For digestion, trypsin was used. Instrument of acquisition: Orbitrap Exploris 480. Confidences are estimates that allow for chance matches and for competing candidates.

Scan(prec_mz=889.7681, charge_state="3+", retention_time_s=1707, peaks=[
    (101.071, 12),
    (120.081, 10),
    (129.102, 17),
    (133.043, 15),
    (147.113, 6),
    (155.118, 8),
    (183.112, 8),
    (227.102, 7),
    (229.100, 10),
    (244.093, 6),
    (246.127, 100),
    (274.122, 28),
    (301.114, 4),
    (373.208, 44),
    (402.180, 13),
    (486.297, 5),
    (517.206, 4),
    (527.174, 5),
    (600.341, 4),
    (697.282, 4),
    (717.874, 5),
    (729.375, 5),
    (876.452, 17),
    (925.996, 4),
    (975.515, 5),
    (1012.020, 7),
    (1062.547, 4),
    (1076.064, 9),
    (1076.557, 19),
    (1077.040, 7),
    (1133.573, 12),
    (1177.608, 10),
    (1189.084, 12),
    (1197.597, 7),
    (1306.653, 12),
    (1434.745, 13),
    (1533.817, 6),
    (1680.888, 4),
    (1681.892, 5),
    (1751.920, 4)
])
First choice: C(+57.02)LQDGAGDVAFVKETTVFENLPEK
Confidence in the match: 0.99
Close rivals: -
Modified residues: carbamidomethylation on C1; Chemical formula: C117H183N29O40S; Error: -2.7 ppm; Bond coverage: 19 of 23; Precursor neutral mass: 2666.282 Da
What each peak is: imm Q = 101.071, imm F = 120.081, y1-H2O+ = 129.102, a1+ = 133.043, y1+ = 147.113, PE internal = 227.102, QD internal = 244.093, a2+ = 246.127, b2+ = 274.122, QDG internal = 301.114, y3+ = 373.208, b3+ = 402.180, y4+ = 486.297, b4+ = 517.206, y5+ = 600.341, y12++ = 717.874, y6+ = 729.375, y7+ = 876.452, y16++ = 925.996, y8+ = 975.515, y18++ = 1012.020, y20++ = 1076.064, y9+ = 1076.557, y21++ = 1133.573, y10+ = 1177.608, y22-NH3++ = 1189.084, y22++ = 1197.597, y11+ = 1306.653, y12+ = 1434.745, y13+ = 1533.817, y14+ = 1680.888, y14+ isotope = 1681.892, y15+ = 1751.920